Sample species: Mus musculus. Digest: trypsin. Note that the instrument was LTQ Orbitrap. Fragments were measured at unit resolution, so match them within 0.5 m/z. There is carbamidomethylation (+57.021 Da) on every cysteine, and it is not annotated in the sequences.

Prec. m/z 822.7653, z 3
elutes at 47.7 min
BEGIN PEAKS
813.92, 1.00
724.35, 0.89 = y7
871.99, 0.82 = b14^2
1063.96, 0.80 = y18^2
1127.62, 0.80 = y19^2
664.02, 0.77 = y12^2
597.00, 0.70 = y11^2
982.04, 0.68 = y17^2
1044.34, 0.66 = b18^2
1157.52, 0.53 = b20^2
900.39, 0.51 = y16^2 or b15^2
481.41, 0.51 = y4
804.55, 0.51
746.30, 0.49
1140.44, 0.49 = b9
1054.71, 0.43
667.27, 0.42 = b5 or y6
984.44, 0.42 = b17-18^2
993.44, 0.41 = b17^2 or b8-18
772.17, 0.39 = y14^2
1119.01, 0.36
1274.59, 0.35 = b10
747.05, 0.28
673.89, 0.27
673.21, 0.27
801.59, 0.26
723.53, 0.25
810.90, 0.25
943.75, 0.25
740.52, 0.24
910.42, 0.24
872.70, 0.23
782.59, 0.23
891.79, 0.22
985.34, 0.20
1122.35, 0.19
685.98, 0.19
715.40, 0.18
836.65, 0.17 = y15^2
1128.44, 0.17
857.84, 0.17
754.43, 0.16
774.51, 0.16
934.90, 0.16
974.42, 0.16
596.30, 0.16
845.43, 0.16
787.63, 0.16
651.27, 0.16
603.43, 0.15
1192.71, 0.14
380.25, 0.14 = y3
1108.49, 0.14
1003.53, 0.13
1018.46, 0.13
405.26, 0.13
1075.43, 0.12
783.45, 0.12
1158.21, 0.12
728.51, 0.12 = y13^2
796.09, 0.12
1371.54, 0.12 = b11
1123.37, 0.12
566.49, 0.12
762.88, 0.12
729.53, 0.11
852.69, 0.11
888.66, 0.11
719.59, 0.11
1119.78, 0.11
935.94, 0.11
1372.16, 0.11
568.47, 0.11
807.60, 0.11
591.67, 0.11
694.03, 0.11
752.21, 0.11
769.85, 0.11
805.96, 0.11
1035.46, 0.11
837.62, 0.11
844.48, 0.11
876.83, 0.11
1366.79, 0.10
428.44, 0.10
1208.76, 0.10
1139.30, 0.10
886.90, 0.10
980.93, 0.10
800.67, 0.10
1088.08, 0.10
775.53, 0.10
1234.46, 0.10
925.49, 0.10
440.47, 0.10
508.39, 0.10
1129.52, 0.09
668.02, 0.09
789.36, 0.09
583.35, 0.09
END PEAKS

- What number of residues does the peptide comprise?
  Residue count: 21.

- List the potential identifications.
  VLQYYQESEK[+6.0201]PEELGSVTVQK[+6.0201]
ID confidence: 99%
Competing matches: -

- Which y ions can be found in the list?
  y3, y4, y7, y11, y12, y13, y14, y15, y17, y18 and y19.